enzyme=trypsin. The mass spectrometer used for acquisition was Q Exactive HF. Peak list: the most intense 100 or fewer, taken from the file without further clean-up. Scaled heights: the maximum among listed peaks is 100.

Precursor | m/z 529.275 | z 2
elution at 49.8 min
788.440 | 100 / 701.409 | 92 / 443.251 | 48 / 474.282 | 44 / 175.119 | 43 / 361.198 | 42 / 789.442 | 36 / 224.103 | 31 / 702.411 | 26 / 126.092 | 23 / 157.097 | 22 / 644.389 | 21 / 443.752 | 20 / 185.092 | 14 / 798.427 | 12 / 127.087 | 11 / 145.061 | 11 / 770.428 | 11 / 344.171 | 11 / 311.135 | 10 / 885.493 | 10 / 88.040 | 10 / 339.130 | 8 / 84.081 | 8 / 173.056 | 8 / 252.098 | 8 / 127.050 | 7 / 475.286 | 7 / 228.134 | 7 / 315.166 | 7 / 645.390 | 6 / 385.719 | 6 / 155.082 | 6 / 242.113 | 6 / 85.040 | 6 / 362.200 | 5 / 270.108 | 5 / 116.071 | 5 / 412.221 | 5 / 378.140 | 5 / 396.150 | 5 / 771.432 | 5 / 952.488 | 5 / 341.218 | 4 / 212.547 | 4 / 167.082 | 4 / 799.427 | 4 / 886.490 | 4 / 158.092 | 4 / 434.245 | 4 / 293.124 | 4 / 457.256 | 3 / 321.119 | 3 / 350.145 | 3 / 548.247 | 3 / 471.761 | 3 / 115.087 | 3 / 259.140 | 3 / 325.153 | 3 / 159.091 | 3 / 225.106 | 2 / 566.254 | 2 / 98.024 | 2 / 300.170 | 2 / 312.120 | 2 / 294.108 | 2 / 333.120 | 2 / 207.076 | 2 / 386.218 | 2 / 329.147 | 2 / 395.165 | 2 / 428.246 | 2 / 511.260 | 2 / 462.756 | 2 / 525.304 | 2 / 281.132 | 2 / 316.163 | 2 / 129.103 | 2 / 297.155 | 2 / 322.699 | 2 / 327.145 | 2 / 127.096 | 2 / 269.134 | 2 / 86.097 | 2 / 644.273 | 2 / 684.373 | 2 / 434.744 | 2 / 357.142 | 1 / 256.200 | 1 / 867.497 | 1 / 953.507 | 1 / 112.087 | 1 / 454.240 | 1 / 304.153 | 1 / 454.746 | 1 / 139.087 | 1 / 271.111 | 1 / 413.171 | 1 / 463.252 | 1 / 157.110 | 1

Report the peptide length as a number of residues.
It has 9 residues.

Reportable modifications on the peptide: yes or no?
Yes. Modification entry: acetylation on K6.

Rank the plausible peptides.
1. DGPSGK(ac)LWR (confidence 99%)

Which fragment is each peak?
86.097 [L/I immonium], 88.040 [a(1)], 112.087 [R-NH3 immonium], 126.092 [K(ac)-NH3 immonium], 127.087 [int(GP-CO)], 127.096 [K(ac)-NH3 immonium M+1], 145.061 [a(2)], 155.082 [int(GP)], 157.097 [int(PS-CO)], 157.110 [y(1)-H2O], 158.092 [y(1)-NH3], 159.091 [W immonium], 167.082 [int(PS-H2O)], 173.056 [b(2)], 175.119 [y(1)], 185.092 [int(PS)], 228.134 [int(GK(ac))], 242.113 [a(3)], 252.098 [b(3)-H2O], 270.108 [b(3)], 271.111 [b(3) M+1], 297.155 [int(SGK(ac)-H2O)], 300.170 [int(LW)], 315.166 [int(SGK(ac))], 322.699 [y(4) 2+], 329.147 [a(4)], 339.130 [b(4)-H2O], 341.218 [int(GK(ac)L)], 344.171 [y(2)-NH3], 357.142 [b(4)], 361.198 [y(2)], 362.200 [y(2) M+1], 385.719 [y(6)-H2O 2+], 386.218 [y(6)-H2O 2+ M+1], 396.150 [b(5)-H2O], 412.221 [int(PSGK(ac))], 434.245 [y(7)-H2O 2+], 434.744 [y(7)-H2O 2+ M+1], 443.251 [y(7) 2+], 443.752 [y(7) 2+ M+1], 457.256 [y(3)-NH3], 462.756 [y(8)-H2O 2+], 463.252 [y(8)-NH3 2+], 471.761 [y(8) 2+], 474.282 [y(3)], 475.286 [y(3) M+1], 525.304 [int(PSGK(ac)L)], 566.254 [b(6)-H2O], 644.389 [y(4)], 645.390 [y(4) M+1], 701.409 [y(5)], 702.411 [y(5) M+1], 770.428 [y(6)-H2O], 771.432 [y(6)-H2O M+1], 788.440 [y(6)], 789.442 [y(6) M+1], 885.493 [y(7)], 886.490 [y(7) M+1]